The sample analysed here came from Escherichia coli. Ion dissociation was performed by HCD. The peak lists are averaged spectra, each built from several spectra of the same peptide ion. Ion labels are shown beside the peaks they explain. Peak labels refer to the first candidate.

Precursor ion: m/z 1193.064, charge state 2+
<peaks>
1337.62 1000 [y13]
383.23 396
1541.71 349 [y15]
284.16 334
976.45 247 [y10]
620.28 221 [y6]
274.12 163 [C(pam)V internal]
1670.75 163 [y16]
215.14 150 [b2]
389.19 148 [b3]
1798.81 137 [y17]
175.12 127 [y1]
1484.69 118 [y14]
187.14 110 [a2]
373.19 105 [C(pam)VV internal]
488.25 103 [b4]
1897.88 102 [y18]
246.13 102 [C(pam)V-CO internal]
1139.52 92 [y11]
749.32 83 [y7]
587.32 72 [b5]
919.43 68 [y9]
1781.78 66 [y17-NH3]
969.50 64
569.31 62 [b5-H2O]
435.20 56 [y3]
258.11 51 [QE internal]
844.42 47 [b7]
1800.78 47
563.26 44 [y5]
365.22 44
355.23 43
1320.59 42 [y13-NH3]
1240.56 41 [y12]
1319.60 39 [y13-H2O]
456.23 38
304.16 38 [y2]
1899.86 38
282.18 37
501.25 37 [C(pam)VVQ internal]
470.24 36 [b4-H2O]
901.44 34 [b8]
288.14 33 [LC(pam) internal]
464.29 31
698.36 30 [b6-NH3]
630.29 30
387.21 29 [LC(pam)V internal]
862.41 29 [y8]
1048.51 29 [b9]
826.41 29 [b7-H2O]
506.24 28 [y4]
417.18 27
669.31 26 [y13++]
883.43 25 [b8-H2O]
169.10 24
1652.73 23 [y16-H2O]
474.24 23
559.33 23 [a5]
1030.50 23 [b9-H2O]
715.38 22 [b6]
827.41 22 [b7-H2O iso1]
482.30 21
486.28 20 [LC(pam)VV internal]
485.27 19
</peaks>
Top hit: TLC(pam)VVQEGFPTYGGLEGGAMER (confidence 99%)
Modified residues: propionamide on C3 | Formula: C103H161N27O34S2 | Monoisotopic mass: 2384.1141 Da | Explained intensity: 79% | From protein: Tryptophanase (tnaA, P0A853) | Location: 296-317 | Stretches of unproven order: T1-L2